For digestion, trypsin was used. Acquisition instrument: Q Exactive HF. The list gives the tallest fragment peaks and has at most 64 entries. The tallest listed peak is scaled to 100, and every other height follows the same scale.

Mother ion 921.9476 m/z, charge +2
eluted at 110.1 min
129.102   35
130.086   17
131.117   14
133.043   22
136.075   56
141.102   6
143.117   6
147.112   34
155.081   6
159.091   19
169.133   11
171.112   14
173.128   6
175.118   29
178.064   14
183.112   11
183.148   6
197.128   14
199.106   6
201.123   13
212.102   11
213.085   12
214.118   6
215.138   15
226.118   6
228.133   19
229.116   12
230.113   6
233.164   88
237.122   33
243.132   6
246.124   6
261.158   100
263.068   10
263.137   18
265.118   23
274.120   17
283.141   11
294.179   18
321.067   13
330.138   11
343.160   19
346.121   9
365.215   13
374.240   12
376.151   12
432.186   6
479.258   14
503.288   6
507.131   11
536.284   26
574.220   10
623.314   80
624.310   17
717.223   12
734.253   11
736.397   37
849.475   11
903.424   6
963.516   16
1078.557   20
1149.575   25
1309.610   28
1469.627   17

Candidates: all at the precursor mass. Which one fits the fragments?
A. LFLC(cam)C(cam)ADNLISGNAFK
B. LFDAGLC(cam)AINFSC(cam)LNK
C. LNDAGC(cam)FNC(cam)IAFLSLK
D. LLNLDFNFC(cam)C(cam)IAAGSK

Answer: A
Counting the matched b and y ions gives 15 for A, 5 for B, 3 for C and 1 for D.

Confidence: 99%
Ion assignments: 147.112 y1, 294.179 y2, 365.215 y3, 479.258 y4, 536.284 y5, 623.314 y6, 736.397 y7, 849.475 y8, 963.516 y9, 1078.557 y10, 1149.575 y11, 1309.610 y12, 1469.627 y13, 261.158 b2, 374.240 b3, 129.102 y1-H2O, 130.086 y1-NH3, 233.164 a2, 173.128 internal IS-CO, 183.112 internal IS-H2O, 201.123 internal IS, 228.133 internal NL, 246.124 internal LC(cam)-CO, 274.120 internal LC(cam), 321.067 internal C(cam)C(cam), 330.138 internal SGNA, 343.160 internal DNL, 507.131 internal C(cam)C(cam)AD, 133.043 imm(C(cam))